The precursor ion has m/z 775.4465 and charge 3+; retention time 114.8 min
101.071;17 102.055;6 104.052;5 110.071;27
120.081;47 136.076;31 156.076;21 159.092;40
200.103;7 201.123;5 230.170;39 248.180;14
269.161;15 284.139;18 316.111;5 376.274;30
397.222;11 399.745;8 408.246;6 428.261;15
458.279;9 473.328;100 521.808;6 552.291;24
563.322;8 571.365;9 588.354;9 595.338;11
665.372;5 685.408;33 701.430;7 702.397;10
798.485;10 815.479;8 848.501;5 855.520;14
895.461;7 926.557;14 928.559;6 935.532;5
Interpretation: K[+229.1629]AGTDLLNFLSSFIDPK[+229.1629], probability 55%; else [+229.1629]-KAGTDLLNFLSSFIDPK[+229.1629], probability 40%
Source protein: Apolipoprotein A-II (APOA2, P81644); Location: 78-94; Protein's organism: Bos taurus; Precursor neutral mass: 2323.318 Da
What each peak is for the first candidate:
101.071;17(unassigned) 102.055;6(unassigned) 104.052;5(unassigned) 110.071;27(unassigned)
120.081;47(immonium F) 136.076;31(unassigned) 156.076;21(unassigned) 159.092;40(unassigned)
200.103;7(unassigned) 201.123;5(unassigned) 230.170;39(cleaved tag) 248.180;14(unassigned)
269.161;15(unassigned) 284.139;18(unassigned) 316.111;5(unassigned) 376.274;30(y1)
397.222;11(unassigned) 399.745;8(unassigned) 408.246;6(b6^2+) 428.261;15(unassigned)
458.279;9(unassigned) 473.328;100(y2) 521.808;6(b8^2+) 552.291;24(unassigned)
563.322;8(unassigned) 571.365;9(unassigned) 588.354;9(y3) 595.338;11(b9^2+)
665.372;5(unassigned) 685.408;33(unassigned) 701.430;7(y4) 702.397;10(b5)
798.485;10(unassigned) 815.479;8(b6) 848.501;5(y5) 855.520;14(unassigned)
895.461;7(unassigned) 926.557;14(unassigned) 928.559;6(b7) 935.532;5(y6)

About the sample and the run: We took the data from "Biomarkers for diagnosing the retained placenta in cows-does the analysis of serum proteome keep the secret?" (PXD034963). Taxonomy: Bos taurus. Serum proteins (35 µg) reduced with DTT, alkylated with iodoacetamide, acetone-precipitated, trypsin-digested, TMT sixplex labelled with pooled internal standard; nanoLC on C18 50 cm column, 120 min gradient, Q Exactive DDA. Conditions of this sample: material: serum; time: 12-24 h after calving; mixed groups: retained placenta and physiologic puerperium samples plus pooled internal standard. The protease here was trypsin. Instrument = Q Exactive.